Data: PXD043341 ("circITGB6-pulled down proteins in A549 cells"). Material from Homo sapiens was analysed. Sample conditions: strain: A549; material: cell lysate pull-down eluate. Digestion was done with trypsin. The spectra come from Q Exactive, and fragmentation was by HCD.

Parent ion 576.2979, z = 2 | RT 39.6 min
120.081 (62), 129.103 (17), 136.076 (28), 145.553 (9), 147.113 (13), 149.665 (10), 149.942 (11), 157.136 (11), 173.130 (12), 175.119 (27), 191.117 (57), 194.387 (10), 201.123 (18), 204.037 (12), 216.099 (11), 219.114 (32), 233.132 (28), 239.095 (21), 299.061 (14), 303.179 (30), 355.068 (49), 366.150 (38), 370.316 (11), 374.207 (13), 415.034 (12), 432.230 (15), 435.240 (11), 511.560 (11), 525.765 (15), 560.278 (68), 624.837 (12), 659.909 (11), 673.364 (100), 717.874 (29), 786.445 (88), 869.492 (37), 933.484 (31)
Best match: AFM(+15.99)IIQEQR - 99%
Modified residues: oxidation on M3
Formula: C50H82N14O15S
Calculated monoisotopic mass: 1150.5805 Da
Precursor mass error: +0.7 ppm
Explained intensity: 54%
Organism: Homo sapiens
Residues whose order the peaks leave open: A1-F2, Q6-E7
Matched peaks: Imm-F = 120.081; y1 = 175.119; a2 = 191.117; b2 = 219.114; y2 = 303.179; b3 = 366.150; y4 = 560.278; y5 = 673.364; y6 = 786.445; y7 = 933.484